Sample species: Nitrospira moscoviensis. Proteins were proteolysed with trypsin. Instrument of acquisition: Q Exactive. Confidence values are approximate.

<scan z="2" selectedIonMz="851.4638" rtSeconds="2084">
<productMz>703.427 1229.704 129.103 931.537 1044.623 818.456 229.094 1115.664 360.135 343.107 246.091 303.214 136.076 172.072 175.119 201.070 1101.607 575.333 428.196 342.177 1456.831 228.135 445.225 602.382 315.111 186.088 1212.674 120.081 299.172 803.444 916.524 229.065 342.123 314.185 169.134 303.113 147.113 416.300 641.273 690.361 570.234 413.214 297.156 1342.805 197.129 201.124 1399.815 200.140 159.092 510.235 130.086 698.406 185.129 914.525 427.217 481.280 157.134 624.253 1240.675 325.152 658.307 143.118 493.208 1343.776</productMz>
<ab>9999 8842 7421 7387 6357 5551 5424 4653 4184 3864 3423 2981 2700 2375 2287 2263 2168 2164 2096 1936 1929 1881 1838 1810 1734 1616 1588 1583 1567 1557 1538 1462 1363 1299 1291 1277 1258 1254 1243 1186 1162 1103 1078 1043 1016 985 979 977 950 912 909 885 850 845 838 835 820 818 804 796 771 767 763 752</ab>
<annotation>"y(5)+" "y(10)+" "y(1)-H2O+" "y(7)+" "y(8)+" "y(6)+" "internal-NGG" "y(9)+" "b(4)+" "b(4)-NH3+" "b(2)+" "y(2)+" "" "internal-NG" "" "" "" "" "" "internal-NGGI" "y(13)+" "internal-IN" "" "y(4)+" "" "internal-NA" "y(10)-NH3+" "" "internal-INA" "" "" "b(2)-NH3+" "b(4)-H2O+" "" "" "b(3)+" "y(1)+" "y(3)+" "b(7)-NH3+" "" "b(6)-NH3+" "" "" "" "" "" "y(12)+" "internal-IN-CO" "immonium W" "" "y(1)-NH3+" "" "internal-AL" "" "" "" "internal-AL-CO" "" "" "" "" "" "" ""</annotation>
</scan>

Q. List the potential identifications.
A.
* MNGGINALLDTWIRK: firm

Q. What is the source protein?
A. Putative Nitrite oxidoreductase, alpha subunit (NITMOv2_4033, A0A0K2GIJ5), residues 242 to 256 (not unique: other genes encoding it, 3).

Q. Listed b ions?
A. b2, b3 and b4.

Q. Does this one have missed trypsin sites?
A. Count: 1. Location: after R14.

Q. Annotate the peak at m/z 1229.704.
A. The ion observed at m/z 1229.704 is y(10)+. It represents the last 10 residues (NALLDTWIRK), charge 1+.